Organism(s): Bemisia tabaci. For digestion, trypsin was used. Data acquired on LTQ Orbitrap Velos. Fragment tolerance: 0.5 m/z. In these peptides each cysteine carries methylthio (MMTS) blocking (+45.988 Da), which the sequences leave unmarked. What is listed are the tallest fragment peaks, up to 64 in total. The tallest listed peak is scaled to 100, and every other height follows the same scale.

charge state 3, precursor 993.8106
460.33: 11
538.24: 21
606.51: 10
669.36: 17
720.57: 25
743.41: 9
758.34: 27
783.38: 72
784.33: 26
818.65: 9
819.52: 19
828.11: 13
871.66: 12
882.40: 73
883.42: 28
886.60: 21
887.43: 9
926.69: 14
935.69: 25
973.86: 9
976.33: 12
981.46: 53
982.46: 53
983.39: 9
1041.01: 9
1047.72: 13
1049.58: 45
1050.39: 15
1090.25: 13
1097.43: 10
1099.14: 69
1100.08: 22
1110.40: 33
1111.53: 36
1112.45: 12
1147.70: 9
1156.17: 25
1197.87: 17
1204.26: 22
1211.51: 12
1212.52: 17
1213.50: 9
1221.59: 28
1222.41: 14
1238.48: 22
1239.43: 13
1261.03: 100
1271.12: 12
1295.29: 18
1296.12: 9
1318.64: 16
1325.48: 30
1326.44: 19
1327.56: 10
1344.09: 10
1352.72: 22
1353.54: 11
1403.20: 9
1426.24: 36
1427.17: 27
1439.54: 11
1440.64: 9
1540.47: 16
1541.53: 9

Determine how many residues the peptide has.
Peptide length = 25 residues.

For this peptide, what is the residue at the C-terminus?
Arginine, i.e. R.

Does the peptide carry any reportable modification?
No reportable modification.

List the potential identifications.
KFYFGDKPIDLDNTSQEVVNMFTDR (prob. 0.99)

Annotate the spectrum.
538.24,y4
606.51,b10++
669.36,y5
720.57,b12++
758.34,b6
783.38,y6
784.33,y6 isotope
828.11,b14++
871.66,b15++
882.40,y7
883.42,y7 isotope
886.60,b7
887.43,b7 isotope
935.69,b16++
981.46,y8
1047.72,y18++
1049.58,b18++
1090.25,b19-H2O++
1099.14,b19++
1110.40,y9
1111.53,y19++
1156.17,b20++
1197.87,y21++
1211.51,b10
1221.59,b21++ or y10-NH3
1238.48,y10
1239.43,y10 isotope
1271.12,y22++
1295.29,b22++
1325.48,y11
1326.44,y11 isotope
1352.72,y23++
1403.20,b24++
1426.24,y24++
1439.54,b12
1440.64,b12 isotope

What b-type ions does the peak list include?
b6, b7, b10, b12, b14, b15, b16, b18, b19, b20, b22 and b24.

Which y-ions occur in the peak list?
y4, y5, y6, y7, y8, y9, y10, y11, y18, y19, y21, y22, y23 and y24.